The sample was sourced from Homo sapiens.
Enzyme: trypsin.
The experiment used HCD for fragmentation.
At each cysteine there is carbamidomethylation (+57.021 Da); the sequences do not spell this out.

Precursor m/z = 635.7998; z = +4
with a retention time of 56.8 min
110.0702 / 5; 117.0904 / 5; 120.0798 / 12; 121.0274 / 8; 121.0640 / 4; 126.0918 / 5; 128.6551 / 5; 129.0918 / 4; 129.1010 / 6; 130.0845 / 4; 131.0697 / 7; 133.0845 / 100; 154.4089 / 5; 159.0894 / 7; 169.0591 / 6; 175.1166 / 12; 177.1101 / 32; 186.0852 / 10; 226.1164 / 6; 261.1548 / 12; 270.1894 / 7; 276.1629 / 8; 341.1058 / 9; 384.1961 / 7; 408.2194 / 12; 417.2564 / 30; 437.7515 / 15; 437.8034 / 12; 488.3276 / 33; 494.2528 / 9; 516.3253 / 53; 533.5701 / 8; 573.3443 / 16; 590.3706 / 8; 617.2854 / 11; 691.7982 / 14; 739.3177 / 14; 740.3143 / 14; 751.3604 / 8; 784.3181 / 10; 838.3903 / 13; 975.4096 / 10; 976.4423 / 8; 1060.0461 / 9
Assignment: RIFVGQDN[Deamidated]GAVMEFHVSEDFNK
Estimated probability: 65%
Runners-up: RIFVGQDNGAVMEFHVSEDFNK as its M+1 isotope (20%)
Source protein: WD repeat and FYVE domain-containing protein 1 (WDFY1, Q8IWB7)
Organism: Homo sapiens
Measured neutral mass: 2539.170 Da
Marked peaks (first sequence):
m/z 261.15: y2
m/z 408.22: y3
m/z 739.32: y6
m/z 838.39: y7
m/z 691.80: y11²⁺
m/z 270.19: b2
m/z 417.26: b3
m/z 516.33: b4
m/z 573.34: b5
m/z 129.10: y1-H2O
m/z 130.08: y1-NH3
m/z 975.41: y17-H2O²⁺
m/z 488.33: a4
m/z 384.20: FHV internal
m/z 110.07: imm. H
m/z 120.08: imm. F